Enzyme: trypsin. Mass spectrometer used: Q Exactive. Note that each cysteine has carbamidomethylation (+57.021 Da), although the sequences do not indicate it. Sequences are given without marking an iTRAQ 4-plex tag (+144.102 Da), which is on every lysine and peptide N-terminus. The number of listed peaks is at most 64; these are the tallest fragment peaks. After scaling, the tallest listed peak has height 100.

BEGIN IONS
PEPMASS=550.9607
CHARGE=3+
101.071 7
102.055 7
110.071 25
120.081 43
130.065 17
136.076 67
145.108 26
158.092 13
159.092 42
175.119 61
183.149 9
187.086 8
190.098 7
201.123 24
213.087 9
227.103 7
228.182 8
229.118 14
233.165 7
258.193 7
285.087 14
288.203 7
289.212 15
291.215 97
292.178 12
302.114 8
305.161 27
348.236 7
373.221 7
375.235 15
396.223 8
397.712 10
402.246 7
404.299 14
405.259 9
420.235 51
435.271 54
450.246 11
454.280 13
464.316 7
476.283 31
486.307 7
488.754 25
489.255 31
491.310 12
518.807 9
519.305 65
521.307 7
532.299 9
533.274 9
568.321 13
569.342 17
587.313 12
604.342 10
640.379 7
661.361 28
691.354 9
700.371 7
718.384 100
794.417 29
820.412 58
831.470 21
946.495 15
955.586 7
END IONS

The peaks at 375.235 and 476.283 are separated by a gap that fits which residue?
The residue matching the gap of 101.048 is threonine (T), residue mass 101.048.

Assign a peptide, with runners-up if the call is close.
{"FQVWDLGGQTSIR": "99%"}

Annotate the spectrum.
101.071: Imm-Q | 120.081: Imm-F | 145.108: tag ion | 158.092: y1-NH3 | 159.092: Imm-W | 175.119: y1 | 201.123: internal SI | 229.118: internal DL | 288.203: y2 | 292.178: b1 | 302.114: internal WD | 375.235: y3 | 420.235: b2 | 476.283: y4 | 491.310: a3 | 519.305: b3 | 587.313: y5-NH3 | 604.342: y5 | 661.361: y6 | 700.371: y7-H2O | 718.384: y7 | 820.412: b5 | 831.470: y8 | 946.495: y9

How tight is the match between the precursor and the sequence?
m/z calculated: 550.9622. Resulting error: -2.7 ppm.

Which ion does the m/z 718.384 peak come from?
The identity of the m/z 718.384 peak is y7: the last 7 residues (GGQTSIR), charge 1+.

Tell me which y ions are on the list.
y1, y2, y3, y4, y5, y6, y7, y8 and y9.